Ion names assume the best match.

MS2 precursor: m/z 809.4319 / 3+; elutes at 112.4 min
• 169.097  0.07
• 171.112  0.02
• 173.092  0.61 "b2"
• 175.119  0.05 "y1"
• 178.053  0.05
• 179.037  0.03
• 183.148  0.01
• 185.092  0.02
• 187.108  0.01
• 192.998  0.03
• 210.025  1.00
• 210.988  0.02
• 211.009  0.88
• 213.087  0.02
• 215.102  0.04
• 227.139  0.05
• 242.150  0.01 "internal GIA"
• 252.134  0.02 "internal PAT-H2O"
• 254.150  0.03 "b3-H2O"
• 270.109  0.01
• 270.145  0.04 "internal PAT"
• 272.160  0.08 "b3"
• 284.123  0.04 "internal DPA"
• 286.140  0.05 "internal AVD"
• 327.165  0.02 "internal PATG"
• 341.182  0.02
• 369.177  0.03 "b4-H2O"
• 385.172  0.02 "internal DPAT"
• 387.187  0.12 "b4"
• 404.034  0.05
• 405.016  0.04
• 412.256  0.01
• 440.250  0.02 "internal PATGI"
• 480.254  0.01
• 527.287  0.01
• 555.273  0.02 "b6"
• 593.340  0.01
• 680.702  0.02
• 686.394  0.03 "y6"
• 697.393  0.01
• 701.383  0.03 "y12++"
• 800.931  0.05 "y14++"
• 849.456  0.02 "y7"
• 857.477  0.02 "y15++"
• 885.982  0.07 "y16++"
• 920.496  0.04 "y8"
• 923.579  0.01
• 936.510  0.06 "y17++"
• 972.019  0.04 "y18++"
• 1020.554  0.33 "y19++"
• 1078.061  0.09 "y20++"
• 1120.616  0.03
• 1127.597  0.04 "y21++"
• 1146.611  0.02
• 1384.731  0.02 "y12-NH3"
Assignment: TAVDPATGIAQPIRDAYGQVQVR, 0.99
Error: +1.0 ppm | Intensity explained: 44% | Source protein: Major vault protein (LtaPh_3618500, A0A640KVT9) | Protein's organism: Leishmania tarentolae | Order not shown by the fragments: T1-A2, A10-Q11, P12-D15, G18-V22

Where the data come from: The study's record names Leishmania tarentolae and Trypanosoma cruzi cruzi. Proteins were cut into peptides with trypsin. Instrument: Q Exactive (fragmentation by HCD).